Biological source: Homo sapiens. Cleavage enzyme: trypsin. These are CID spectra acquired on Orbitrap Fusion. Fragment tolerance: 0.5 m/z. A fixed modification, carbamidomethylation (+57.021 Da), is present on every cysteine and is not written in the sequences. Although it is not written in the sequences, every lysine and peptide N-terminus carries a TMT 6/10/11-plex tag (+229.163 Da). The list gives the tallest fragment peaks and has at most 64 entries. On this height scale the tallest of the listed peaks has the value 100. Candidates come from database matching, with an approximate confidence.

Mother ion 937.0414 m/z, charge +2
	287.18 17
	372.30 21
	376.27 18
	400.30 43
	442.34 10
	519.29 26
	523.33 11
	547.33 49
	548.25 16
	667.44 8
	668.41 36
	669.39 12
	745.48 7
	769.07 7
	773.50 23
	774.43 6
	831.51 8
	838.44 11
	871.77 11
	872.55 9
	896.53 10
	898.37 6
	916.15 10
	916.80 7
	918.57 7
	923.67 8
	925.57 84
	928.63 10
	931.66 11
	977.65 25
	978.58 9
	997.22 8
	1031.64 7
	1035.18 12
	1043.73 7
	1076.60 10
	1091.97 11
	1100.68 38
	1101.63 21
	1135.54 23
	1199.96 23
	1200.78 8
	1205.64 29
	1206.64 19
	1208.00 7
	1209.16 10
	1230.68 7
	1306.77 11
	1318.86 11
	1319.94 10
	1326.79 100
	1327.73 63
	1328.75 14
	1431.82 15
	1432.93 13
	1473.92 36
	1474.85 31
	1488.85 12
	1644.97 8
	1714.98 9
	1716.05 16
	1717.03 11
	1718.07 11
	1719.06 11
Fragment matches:
mz,ion
442.34,y4
668.41,y6 +LL
896.53,y8 +VE
1043.73,y9 +F
1100.68,y10 +G
1326.79,y12 +PE
1473.92,y13 +F
287.18,b1 +G
400.30,b2 +I
547.33,b3 +F
773.50,b5 +PE
977.65,b7 +GF
1076.60,b8 +V
1205.64,b9 +E
1318.86,b10 +L
1431.82,b11 +L
1488.85,b12 +G
372.30,a2
519.29,a3
745.48,a5
548.25,b3+i
669.39,y6+i
774.43,b5+i
978.58,b7+i
1101.63,y10+i
1206.64,b9+i
1319.94,b10+i
1327.73,y12+i
1432.93,b11+i
1474.85,y13+i
Peptide call: GIFPEGFVELLGPLR
Assignment confidence: firm, 99%
Other candidates: none
Modified residues: only the fixed ones
Calculated mass: 1872.0712 Da
Share of listed intensity explained: 63%
Backbone bonds with an ion: 11 of 14
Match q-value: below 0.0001
Measured neutral mass: 1872.068 Da